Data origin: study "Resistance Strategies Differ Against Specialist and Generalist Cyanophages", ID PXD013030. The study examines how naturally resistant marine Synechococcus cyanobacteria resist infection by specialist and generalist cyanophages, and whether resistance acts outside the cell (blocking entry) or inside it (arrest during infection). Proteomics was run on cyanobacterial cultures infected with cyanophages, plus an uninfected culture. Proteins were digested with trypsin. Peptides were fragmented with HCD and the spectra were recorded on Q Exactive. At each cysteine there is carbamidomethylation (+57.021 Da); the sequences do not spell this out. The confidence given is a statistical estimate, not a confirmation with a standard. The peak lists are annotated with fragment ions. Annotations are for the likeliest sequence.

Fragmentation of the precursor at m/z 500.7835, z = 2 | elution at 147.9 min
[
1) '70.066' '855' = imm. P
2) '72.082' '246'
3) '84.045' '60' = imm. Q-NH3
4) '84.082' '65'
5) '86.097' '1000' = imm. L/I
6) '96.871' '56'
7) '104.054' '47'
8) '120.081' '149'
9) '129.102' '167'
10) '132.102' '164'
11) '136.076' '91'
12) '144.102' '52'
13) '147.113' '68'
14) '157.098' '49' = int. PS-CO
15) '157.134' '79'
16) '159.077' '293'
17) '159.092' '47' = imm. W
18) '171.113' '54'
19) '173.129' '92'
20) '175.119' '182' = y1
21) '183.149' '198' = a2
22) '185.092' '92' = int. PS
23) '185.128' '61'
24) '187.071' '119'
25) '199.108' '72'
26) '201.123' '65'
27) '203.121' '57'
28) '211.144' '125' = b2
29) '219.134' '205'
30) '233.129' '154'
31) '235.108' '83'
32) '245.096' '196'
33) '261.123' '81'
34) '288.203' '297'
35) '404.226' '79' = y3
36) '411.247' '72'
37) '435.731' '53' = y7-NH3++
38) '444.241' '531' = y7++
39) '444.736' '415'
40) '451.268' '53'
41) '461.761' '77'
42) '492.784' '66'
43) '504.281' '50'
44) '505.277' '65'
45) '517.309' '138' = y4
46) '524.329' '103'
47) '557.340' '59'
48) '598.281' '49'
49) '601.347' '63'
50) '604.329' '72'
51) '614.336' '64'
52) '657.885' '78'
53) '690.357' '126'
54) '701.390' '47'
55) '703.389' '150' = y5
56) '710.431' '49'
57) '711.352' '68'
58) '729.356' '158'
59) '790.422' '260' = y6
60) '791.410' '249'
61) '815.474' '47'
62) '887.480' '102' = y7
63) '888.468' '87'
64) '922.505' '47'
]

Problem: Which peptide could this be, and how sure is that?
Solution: LPSWLTQR, almost certain, 99%

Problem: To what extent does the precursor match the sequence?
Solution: The calculated value is m/z 500.7824, and the resulting error is +2.3 ppm.

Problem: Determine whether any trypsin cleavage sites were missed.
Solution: None present.